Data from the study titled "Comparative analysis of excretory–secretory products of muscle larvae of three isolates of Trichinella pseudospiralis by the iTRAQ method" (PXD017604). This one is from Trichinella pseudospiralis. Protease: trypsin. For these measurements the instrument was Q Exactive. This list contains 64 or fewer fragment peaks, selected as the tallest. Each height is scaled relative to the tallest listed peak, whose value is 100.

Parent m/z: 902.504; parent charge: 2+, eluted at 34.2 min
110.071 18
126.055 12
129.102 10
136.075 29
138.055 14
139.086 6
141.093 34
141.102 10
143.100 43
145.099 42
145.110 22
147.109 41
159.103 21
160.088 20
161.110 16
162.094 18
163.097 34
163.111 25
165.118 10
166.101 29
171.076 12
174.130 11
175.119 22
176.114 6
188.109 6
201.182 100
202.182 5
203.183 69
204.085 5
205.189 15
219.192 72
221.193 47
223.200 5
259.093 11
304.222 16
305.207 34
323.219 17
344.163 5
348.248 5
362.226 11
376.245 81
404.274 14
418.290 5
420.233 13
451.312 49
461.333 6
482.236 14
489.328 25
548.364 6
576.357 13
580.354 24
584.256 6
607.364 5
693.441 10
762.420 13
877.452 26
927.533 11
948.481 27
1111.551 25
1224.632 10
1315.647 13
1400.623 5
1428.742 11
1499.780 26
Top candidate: [iTRAQ8plex]-ALSGEDAYIEK[iTRAQ8plex] (high, 99%)
Modified residues: an iTRAQ 8-plex tag on the N-terminus and an iTRAQ 8-plex tag on K11
Molecular formula: C66[13C]14H130N18[15N]2O26
Calculated monoisotopic mass: 1802.9876 Da
Explained intensity: 30%
Backbone bonds with an ion: 9 of 10
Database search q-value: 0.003
Source protein: GLIPR1-like protein 1 (GLIPR1L1, A0A0V1ECP8)
Residues: 268-278
Taxon: Trichinella pseudospiralis
Order not shown by the fragments: G4-E5
Explained peaks:
b_1 376.245
y_1 451.312
tag ion 305.207
immonium Y 136.075
b_7 948.481
b_6 877.452
b_8 1111.551
b_2 489.328
y_2 580.354
b_3 576.357
b_5 762.420
y_9 1315.647
y_5 927.533
y_10 1428.742
y_3 693.441
b_9 1224.632
a_3 548.364
a_2 461.333
a_1 348.248